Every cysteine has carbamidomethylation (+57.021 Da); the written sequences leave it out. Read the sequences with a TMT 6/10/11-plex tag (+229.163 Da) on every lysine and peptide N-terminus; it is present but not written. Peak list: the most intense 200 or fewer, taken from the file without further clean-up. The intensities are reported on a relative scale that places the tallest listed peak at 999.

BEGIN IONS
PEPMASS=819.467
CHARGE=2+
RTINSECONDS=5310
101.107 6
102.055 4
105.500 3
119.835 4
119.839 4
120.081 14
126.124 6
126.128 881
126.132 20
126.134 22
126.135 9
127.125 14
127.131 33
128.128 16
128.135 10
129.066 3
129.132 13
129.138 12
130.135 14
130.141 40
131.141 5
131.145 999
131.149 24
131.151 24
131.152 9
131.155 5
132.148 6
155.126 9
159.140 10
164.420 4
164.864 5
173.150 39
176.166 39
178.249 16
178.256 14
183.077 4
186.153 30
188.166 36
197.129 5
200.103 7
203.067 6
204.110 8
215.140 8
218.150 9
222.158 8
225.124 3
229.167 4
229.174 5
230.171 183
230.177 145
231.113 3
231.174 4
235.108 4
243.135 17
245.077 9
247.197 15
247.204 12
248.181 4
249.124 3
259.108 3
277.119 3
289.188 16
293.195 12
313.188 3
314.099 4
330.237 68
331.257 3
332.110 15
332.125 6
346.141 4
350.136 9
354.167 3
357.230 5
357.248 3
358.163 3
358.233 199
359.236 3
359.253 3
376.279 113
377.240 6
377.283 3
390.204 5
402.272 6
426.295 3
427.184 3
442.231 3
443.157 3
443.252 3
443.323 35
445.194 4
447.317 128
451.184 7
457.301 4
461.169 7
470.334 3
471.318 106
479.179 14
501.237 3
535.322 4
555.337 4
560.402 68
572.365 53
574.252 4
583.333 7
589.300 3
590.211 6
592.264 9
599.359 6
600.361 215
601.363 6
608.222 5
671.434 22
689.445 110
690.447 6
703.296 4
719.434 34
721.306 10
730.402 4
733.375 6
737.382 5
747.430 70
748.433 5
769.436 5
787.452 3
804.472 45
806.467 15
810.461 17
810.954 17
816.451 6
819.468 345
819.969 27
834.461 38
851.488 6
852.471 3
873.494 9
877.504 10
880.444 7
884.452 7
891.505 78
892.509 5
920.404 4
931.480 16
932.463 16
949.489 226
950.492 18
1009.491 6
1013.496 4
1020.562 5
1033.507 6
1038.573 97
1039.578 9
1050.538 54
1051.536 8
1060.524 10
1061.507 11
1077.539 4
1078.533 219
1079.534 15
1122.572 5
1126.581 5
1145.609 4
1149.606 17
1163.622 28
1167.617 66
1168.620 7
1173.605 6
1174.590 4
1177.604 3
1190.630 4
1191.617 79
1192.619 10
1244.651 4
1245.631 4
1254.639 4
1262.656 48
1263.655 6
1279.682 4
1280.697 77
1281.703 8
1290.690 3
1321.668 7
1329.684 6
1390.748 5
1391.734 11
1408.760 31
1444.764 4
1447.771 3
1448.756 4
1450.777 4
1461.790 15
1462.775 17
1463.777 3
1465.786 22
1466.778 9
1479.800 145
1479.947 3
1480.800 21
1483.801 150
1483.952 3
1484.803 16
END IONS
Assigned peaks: y1 +K = 376.28; y2 +A = 447.32; y3 +I = 560.40; y4 +E = 689.45; y5 +D = 804.47; y6 +S = 891.51; y7 +F = 1038.57; y8 +E = 1167.62; y9 +L = 1280.70; b1 +Q = 358.23; b2 +L = 471.32; b3 +E = 600.36; b4 +F = 747.43; b5 +S = 834.46; b6 +D = 949.49; b7 +E = 1078.53; b8 +I = 1191.62; b9 +A = 1262.66; y1-NH3 = 359.25; y4-H2O = 671.43; y5-NH3 = 787.45; y6-H2O = 873.49; y7-H2O = 1020.56; y8-H2O = 1149.61; b3-NH3 = 583.33; b4-NH3 = 730.40; b5-H2O = 816.45; b6-H2O = 931.48; b6-NH3 = 932.46; b7-H2O = 1060.52; b7-NH3 = 1061.51; b8-H2O = 1173.61; b8-NH3 = 1174.59; b9-H2O = 1244.65; b9-NH3 = 1245.63; a1 = 330.24; a2 = 443.32; a3 = 572.37; a4 = 719.43; a5 = 806.47; a7 = 1050.54; a8 = 1163.62; precursor-H2O++ = 810.46; precursor++ = 819.47; internal SD = 203.07; internal LE-CO = 215.14; internal LE-H2O = 225.12; internal FS = 235.11; internal LE = 243.14; internal DE = 245.08; internal EF-CO = 249.12; internal EF-H2O = 259.11; internal EF = 277.12; internal SDE-H2O = 314.10; internal SDE = 332.11; internal FSD-H2O = 332.13; internal FSD = 350.14; internal DEI = 358.16; internal LEF = 390.20; internal SDEI = 445.19; internal EFSD = 479.18; Imm-E = 102.06; Imm-F = 120.08; cleaved tag = 230.17; reporter = 126.12; reporter = 126.13; reporter = 126.13; reporter = 126.13; reporter = 126.14; reporter = 127.13; reporter = 127.13; reporter = 128.13; reporter = 128.14; reporter = 129.13; reporter = 129.14; reporter = 130.14; reporter = 130.14; reporter = 131.14; reporter = 131.15; reporter = 131.15; reporter = 131.15; cleaved tag isotope = 231.17; b1 isotope = 359.24; y1 isotope = 377.28; b3 isotope = 601.36; y4 isotope = 690.45; b4 isotope = 748.43; precursor++ isotope = 819.97; y6 isotope = 892.51; b6 isotope = 950.49; y7 isotope = 1039.58; a7 isotope = 1051.54; b7 isotope = 1079.53; y8 isotope = 1168.62; b8 isotope = 1192.62; b9 isotope = 1263.66; y9 isotope = 1281.70
Leading candidate: QLEFSDEIAK (99%)
Chemical formula: C68[13C]8H122N14[15N]2O23 | Theoretical neutral mass: 1636.9078 Da | Backbone bonds with an ion: 9 of 9 | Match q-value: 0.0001 | Protein's organism: Desulfitobacterium hafniense | Residues whose order the peaks leave open: none

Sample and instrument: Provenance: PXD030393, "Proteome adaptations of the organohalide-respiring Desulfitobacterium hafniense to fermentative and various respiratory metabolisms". Sampled organism(s): Desulfitobacterium hafniense DCB-2. Sample conditions: strain: DCB-2; material: cells; extract: OFF-Gel peptide fraction; fraction: 01. Digestion protease: trypsin. Acquisition: HCD on Orbitrap Fusion Lumos.